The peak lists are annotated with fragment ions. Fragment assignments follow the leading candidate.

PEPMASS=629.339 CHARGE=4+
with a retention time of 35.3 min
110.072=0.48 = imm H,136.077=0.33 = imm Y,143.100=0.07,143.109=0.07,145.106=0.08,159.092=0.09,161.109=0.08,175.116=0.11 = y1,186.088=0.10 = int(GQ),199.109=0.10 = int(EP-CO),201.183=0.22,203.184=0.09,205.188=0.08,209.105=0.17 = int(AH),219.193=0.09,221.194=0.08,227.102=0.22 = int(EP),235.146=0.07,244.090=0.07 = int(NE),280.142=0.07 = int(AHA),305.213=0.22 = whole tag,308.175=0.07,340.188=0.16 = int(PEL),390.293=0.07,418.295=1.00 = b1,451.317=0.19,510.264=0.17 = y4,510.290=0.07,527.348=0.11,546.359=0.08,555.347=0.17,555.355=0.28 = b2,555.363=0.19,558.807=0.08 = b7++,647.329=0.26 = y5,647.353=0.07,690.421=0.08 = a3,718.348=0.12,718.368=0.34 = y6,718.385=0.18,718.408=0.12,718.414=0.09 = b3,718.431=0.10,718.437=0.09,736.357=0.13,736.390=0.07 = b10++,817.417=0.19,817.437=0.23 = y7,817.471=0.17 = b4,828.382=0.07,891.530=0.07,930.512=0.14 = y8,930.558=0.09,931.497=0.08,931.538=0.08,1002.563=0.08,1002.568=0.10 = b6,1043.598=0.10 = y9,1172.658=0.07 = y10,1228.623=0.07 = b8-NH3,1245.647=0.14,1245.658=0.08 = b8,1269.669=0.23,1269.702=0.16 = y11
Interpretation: [iTRAQ8plex]-IHYVGQNEPELLVAHAYTR 99%
Modifications: an iTRAQ 8-plex tag on the N-terminus
Matched intensity: 59%
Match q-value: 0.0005
Stretches of unproven order: G5-Q6, A16-T18

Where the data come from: Species: Felis catus. Recorded for this sample: time: 7 days post-infection. The peptides result from digestion with trypsin. The instrument was TripleTOF 5600.